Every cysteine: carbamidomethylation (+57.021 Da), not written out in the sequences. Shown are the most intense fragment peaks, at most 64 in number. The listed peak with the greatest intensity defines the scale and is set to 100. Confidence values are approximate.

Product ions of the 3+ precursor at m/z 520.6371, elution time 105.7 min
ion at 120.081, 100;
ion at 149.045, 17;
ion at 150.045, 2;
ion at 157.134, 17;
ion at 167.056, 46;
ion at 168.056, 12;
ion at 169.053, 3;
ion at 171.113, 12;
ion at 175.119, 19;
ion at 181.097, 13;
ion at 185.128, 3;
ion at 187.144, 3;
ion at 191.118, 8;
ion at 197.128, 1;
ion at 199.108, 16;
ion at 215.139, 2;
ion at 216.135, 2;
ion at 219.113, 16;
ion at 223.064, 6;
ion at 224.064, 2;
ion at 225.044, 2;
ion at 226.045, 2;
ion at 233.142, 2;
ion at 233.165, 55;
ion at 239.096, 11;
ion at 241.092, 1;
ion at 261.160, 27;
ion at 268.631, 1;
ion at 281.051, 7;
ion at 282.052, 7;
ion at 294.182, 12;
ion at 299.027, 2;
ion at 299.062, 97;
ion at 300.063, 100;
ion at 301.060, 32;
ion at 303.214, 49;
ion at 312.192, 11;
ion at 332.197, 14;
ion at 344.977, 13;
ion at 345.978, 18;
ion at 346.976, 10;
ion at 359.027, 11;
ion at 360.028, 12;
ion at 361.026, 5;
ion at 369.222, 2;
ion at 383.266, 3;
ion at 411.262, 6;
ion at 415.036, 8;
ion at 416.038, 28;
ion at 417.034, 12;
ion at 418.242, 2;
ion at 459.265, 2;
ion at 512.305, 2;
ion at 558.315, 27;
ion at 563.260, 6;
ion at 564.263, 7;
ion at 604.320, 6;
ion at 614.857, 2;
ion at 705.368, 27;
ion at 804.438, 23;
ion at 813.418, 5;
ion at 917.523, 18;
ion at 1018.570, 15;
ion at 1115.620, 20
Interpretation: LFALPTLVTWDKR
Confidence in the match: 99%
Mods: none | Calculated mass: 1558.8871 Da | Share of listed intensity explained: 43% | Bonds covered: 11 of 12 | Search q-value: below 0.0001 | Protein match: Surface antigen (D15) (Pden_2679, A1B5H2) | Measured neutral mass: 1558.889 Da | Order taken from the database: L1-F2
Fragment assignments:
120.081 → Imm-F
233.165 → a_2
303.214 → y_2
705.368 → y_5
261.160 → b_2
558.315 → y_9++
804.438 → y_6
1115.620 → y_9
175.119 → y_1
917.523 → y_7
1018.570 → y_8
332.197 → b_3
294.182 → int(LPT-H2O)
312.192 → int(LPT)
604.320 → y_4
411.262 → int(PTLV)
459.265 → y_7++
614.857 → y_10++
418.242 → y_3
512.305 → int(PTLVT)

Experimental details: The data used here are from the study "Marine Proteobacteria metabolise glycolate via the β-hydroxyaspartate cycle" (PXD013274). Sample: Paracoccus denitrificans PD1222. Conditions of this sample: strain: PD1222; material: cells; time: mid-exponential phase; extract: SDS lysate, tryptic peptides (SP3). The proteins underwent trypsin digestion. The peptides were measured on Q Exactive.